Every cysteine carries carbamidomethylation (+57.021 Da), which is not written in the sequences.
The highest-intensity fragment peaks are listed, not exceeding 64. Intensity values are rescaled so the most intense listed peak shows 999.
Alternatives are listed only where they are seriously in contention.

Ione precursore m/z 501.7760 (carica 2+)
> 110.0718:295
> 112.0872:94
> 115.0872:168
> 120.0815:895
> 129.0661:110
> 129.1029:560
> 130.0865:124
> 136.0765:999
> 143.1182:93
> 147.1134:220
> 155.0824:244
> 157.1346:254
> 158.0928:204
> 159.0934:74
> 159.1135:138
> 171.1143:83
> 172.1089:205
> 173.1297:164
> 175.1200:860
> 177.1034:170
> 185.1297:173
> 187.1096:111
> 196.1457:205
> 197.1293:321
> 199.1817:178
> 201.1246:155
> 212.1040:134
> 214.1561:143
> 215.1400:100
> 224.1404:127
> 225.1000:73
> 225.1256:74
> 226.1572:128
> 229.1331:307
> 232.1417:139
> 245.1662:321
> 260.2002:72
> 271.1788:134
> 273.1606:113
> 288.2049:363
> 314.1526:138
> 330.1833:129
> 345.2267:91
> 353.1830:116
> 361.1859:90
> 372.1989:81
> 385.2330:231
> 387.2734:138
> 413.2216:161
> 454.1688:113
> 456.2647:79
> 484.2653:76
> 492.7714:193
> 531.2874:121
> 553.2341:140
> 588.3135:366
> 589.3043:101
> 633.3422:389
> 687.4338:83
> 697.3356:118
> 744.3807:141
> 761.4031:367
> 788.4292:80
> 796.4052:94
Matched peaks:
- immonium R-NH3, 112.09
- y1-NH3, 158.09
- y1, 175.12
- a2, 214.16
- b2-H2O, 224.14
- b2-NH3, 225.13
- y2-NH3, 271.18
- y2, 288.20
- b3-NH3, 353.18
- y6-H2O^2, 372.20
- y3, 387.27
- precursor-H2O^2, 492.77
- y5, 633.34
- b6-H2O, 697.34
- y6-NH3, 744.38
- y6, 761.40
Peptide candidates:
  QLQMDVIR: 99%
Mods: none; Formula: C42H75N13O13S; Error: +4.6 ppm; Matched intensity: 27%; Bond coverage: 5 of 7; Protein: Twinfilin-1 (TWF1, Q12792); Order taken from the database: Q1-L2, M4-D5

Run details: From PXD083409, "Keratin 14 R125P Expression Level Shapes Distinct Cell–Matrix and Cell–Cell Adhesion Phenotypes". Biological source: Homo sapiens. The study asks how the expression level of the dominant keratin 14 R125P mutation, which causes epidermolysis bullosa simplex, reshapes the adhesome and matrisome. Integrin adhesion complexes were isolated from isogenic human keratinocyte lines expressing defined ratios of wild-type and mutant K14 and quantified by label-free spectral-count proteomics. Sample conditions: material: integrin adhesion complexes from keratinocytes; time: 72 h culture; extract: DTBP-crosslinked integrin adhesion complex isolation, in-gel trypsin digestion. Cleaved with trypsin. Instrument of acquisition: Q Exactive HF.